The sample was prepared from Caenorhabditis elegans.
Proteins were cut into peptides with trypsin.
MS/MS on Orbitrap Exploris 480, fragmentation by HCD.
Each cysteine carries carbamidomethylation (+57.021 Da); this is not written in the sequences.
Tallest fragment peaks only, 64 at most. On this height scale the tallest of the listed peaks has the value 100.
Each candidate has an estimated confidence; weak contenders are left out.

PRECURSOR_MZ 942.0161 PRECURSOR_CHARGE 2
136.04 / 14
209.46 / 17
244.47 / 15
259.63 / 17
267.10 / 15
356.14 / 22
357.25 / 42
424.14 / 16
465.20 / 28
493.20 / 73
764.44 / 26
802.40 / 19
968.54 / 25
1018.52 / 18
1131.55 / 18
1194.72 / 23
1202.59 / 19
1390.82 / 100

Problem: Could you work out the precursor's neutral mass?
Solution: A neutral mass of 1882.018 Da follows from (m/z − 1.00728) × 2.

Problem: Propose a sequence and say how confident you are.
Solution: PEEHPVLLTDAPLNPLK
Est. probability: 99%

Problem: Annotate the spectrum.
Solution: y3 357.25 | y9 968.54 | y11 1194.72 | y13 1390.82 | y14^2+ 764.44 | b3 356.14 | b4 493.20 | b7 802.40 | b10 1131.55 | b11 1202.59

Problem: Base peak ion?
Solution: Ion: y13. m/z: 1390.82. Corresponds to the last 13 residues (PVLLTDAPLNPLK), charge 1+.

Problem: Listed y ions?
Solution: y3, y9, y11, y13 and y14.

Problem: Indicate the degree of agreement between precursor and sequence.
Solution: Against the calculated m/z of 942.0173, the error is -1.3 ppm.

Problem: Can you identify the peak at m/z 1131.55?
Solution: The ion b10 accounts for m/z 1131.55: the first 10 residues (PEEHPVLLTD), charge 1+.